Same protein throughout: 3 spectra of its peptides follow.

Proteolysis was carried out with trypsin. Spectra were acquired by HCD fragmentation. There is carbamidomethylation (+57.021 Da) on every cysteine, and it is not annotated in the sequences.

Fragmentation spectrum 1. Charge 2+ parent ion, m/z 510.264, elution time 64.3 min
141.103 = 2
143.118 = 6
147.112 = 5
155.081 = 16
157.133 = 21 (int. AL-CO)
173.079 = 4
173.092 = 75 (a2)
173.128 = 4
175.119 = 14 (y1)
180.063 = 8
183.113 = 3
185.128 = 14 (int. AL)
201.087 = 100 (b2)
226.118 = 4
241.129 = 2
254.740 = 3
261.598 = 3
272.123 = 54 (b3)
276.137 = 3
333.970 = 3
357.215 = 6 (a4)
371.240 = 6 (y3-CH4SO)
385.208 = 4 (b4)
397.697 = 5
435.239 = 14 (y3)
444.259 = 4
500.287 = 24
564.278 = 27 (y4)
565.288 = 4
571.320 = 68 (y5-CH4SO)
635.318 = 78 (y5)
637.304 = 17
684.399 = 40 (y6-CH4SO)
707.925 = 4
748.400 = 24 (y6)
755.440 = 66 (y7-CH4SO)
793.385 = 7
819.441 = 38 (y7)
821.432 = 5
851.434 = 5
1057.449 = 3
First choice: AEALAEIM[+15.9949]R
Reliability: almost certain

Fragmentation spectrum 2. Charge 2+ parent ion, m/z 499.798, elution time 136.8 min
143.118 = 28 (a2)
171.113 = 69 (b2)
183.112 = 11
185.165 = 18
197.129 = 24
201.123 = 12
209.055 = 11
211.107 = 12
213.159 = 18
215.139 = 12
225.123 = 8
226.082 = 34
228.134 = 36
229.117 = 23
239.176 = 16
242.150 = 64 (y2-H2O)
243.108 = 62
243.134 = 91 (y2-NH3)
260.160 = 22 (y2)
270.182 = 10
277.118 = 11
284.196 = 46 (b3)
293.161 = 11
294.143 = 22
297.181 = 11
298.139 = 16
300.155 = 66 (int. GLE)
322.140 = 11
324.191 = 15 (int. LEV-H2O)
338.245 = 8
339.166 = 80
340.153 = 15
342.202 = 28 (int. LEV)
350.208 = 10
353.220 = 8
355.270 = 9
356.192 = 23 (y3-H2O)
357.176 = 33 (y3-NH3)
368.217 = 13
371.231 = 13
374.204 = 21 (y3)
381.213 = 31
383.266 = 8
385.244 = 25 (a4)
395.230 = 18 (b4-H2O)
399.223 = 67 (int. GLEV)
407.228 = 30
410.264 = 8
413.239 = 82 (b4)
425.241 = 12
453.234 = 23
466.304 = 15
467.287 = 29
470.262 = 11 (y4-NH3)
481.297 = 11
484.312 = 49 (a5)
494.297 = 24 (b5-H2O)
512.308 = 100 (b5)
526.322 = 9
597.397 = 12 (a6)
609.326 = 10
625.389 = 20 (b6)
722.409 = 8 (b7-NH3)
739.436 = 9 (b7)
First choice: LGLEVLNQL
Reliability: almost certain

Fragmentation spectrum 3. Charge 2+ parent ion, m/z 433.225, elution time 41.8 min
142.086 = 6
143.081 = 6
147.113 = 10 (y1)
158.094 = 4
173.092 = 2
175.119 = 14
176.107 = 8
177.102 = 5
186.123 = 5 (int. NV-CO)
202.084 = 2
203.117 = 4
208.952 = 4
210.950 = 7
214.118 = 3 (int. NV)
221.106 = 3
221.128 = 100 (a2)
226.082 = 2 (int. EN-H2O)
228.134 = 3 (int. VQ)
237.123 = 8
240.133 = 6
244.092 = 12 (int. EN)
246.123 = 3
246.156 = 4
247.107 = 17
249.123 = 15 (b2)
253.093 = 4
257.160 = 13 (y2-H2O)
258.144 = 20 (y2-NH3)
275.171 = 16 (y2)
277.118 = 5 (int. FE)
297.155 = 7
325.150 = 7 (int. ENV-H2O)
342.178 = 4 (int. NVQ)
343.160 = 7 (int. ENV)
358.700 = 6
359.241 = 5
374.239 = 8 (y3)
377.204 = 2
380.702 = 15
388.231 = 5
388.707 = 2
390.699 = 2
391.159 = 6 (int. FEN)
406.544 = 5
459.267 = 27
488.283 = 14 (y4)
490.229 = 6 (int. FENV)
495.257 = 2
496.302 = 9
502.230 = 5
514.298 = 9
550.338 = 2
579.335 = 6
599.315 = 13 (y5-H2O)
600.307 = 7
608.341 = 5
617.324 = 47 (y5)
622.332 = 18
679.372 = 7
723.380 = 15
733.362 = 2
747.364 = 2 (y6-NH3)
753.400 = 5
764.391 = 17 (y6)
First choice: TFENVQK
Reliability: almost certain

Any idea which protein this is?
UDP-N-acetylmuramate--L-alanine ligase (murC, P61676, Bdellovibrio bacteriovorus).

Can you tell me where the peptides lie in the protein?
AEALAEIMR (95-103), TFENVQK (191-197), LGLEVLNQL (445-453).

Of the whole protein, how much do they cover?
The peptides cover 25 of the 453 residues, i.e. 6%.